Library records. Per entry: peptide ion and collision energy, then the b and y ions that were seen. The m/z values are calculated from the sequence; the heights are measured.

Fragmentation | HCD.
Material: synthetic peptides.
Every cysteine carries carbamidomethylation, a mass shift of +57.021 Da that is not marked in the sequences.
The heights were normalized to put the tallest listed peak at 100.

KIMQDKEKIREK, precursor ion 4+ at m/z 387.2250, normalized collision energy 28
1045.60 / 7 <y8>
802.48 / 10 <y6>
673.44 / 11 <y5>
652.85 / 100 <y10 2+>
587.33 / 50 <y9 2+>
545.34 / 18 <y4>
523.30 / 28 <y8 2+>
473.27 / 45 <y11 3+>
467.26 / 5 <b11 3+>
465.79 / 16 <y7 2+>
435.57 / 24 <y10 3+>
432.26 / 10 <y3>
401.74 / 17 <y6 2+>
349.20 / 5 <y8 3+>
337.22 / 12 <y5 2+>
310.86 / 11 <y7 3+>
147.11 / 6 <y1>

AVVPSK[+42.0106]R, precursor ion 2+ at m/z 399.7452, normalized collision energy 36
628.38 / 21 <y5>
529.31 / 100 <y4>
432.26 / 23 <y3>
345.22 / 5 <y2>
270.18 / 1 <b3>
265.16 / 25 <y4 2+>
175.12 / 16 <y1>
171.11 / 45 <b2>

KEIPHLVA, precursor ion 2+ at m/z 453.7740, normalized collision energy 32
778.45 / 3 <y7>
718.42 / 11 <b6>
649.40 / 4 <y6>
605.34 / 72 <b5>
536.32 / 19 <y5>
468.28 / 15 <b4>
439.27 / 7 <y4>
409.25 / 5 <b7 2+>
371.23 / 14 <b3>
359.72 / 31 <b6 2+>
303.17 / 100 <b5 2+>
302.21 / 2 <y3>
258.14 / 4 <b2>
189.12 / 18 <y2>

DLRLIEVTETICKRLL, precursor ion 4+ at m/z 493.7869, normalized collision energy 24
839.50 / 6 <b7>
740.43 / 35 <b6>
681.38 / 81 <y11 2+>
616.86 / 72 <y10 2+>
614.35 / 6 <b15 3+>
611.39 / 25 <b5>
582.01 / 24 <y14 3+>
567.32 / 100 <y9 2+>
516.80 / 21 <y8 2+>
498.30 / 34 <b4>
452.28 / 11 <y7 2+>
420.25 / 6 <b7 2+>
411.57 / 16 <y10 3+>
385.22 / 11 <b3>
378.55 / 9 <y9 3+>
370.72 / 15 <b6 2+>
306.20 / 5 <b5 2+>
245.19 / 13 <y2>
229.12 / 40 <b2>
132.10 / 51 <y1>

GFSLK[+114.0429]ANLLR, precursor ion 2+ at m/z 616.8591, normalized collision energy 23
1058.60 / 14 <b9>
1028.62 / 15 <y8>
945.52 / 9 <b8>
941.59 / 10 <y7>
832.43 / 5 <b7>
828.51 / 46 <y6>
718.39 / 12 <b6>
647.35 / 33 <b5>
586.37 / 56 <y5>
515.33 / 49 <y4>
514.81 / 100 <y8 2+>
471.30 / 32 <y7 2+>
414.76 / 8 <y6 2+>
405.21 / 6 <b4>
401.29 / 8 <y3>
292.13 / 16 <b3>
288.20 / 18 <y2>
205.10 / 9 <b2>
175.12 / 16 <y1>

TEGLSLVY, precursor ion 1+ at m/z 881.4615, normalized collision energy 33
700.39 / 10 <b7>
601.32 / 22 <b6>
488.24 / 28 <b5>
481.27 / 4 <y4>
401.20 / 21 <b4>
288.12 / 100 <b3>
281.15 / 22 <y2>
231.10 / 38 <b2>
182.08 / 4 <y1>

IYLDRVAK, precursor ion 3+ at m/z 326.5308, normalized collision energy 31
701.43 / 84 <y6>
588.35 / 100 <y5>
473.32 / 30 <y4>
432.75 / 7 <y7 2+>
351.22 / 21 <y6 2+>
218.15 / 15 <y2>
147.11 / 30 <y1>

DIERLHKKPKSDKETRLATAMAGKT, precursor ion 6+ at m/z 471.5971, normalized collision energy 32
1020.59 / 4 <b8>
892.50 / 4 <b7>
788.45 / 2 <b13 2+>
773.44 / 13 <b20 3+>
749.76 / 25 <b19 3+>
724.40 / 6 <b12 2+>
716.07 / 13 <b18 3+>
692.40 / 3 <b17 3+>
666.89 / 1 <b11 2+>
654.70 / 2 <b16 3+>
627.35 / 4 <b5>
623.37 / 4 <b10 2+>
578.30 / 1 <y6>
568.98 / 4 <b14 3+>
559.33 / 3 <b9 2+>
525.97 / 10 <b13 3+>
514.26 / 3 <b4>
510.80 / 22 <b8 2+>
507.26 / 13 <y5>
483.27 / 9 <b12 3+>
446.75 / 23 <b7 2+>
444.93 / 2 <b11 3+>
415.92 / 3 <b10 3+>
382.71 / 4 <b6 2+>
376.22 / 100 <y4>
305.18 / 43 <y3>
254.13 / 12 <y5 2+>
248.16 / 19 <y2>
229.12 / 4 <b2>
188.61 / 12 <y4 2+>
120.07 / 5 <y1>

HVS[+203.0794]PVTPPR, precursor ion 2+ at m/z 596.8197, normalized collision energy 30
1055.57 / 16 <y8>
956.50 / 100 <y7>
666.39 / 12 <y6>
369.22 / 7 <y3>
333.70 / 1 <y6 2+>
237.13 / 82 <b2>

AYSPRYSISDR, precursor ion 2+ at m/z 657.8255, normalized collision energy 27
1140.53 / 82 <b10>
938.47 / 8 <b8>
825.39 / 3 <b7>
740.36 / 14 <y6>
622.31 / 3 <y10 2+>
577.29 / 7 <y5>
575.29 / 7 <b5>
540.78 / 7 <y9 2+>
497.26 / 17 <y8 2+>
490.26 / 2 <y4>
377.18 / 4 <y3>
322.14 / 9 <b3>
290.15 / 1 <y2>
235.11 / 20 <b2>
175.12 / 100 <y1>

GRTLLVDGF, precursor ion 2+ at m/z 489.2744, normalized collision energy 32
812.46 / 48 <b8>
755.44 / 81 <b7>
640.41 / 69 <b6>
541.35 / 100 <b5>
428.26 / 21 <b4>
338.13 / 9 <y3>
315.18 / 4 <b3>
271.18 / 2 <b5 2+>
223.11 / 53 <y2>
214.13 / 4 <b2>
166.09 / 96 <y1>

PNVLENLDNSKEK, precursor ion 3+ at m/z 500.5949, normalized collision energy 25
1189.61 / 7 <y10>
1076.52 / 9 <y9>
947.48 / 11 <y8>
895.45 / 8 <b8>
833.44 / 14 <y7>
780.43 / 7 <b7>
720.35 / 97 <y6>
701.86 / 100 <y12 2+>
677.34 / 11 <b12 2+>
667.34 / 77 <b6>
644.84 / 94 <y11 2+>
605.33 / 53 <y5>
595.31 / 88 <y10 2+>
553.30 / 34 <b5>
538.76 / 35 <y9 2+>
491.28 / 19 <y4>
474.24 / 26 <y8 2+>
424.26 / 32 <b4>
417.22 / 19 <y7 2+>
404.25 / 6 <y3>
360.68 / 18 <y6 2+>
311.17 / 45 <b3>
303.17 / 23 <y5 2+>
276.16 / 8 <y2>
212.10 / 65 <b2>
147.11 / 12 <y1>

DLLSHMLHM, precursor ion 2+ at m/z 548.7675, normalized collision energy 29
947.48 / 5 <b8>
868.42 / 42 <y7>
810.42 / 32 <b7>
755.33 / 82 <y6>
697.33 / 14 <b6>
668.30 / 32 <y5>
566.29 / 7 <b5>
531.24 / 26 <y4>
491.25 / 32 <y8 2+>
474.24 / 76 <b8 2+>
434.71 / 100 <y7 2+>
429.23 / 8 <b4>
400.20 / 15 <y3>
378.17 / 34 <y6 2+>
342.20 / 22 <b3>
334.65 / 16 <y5 2+>
287.12 / 43 <y2>
229.12 / 91 <b2>
150.06 / 9 <y1>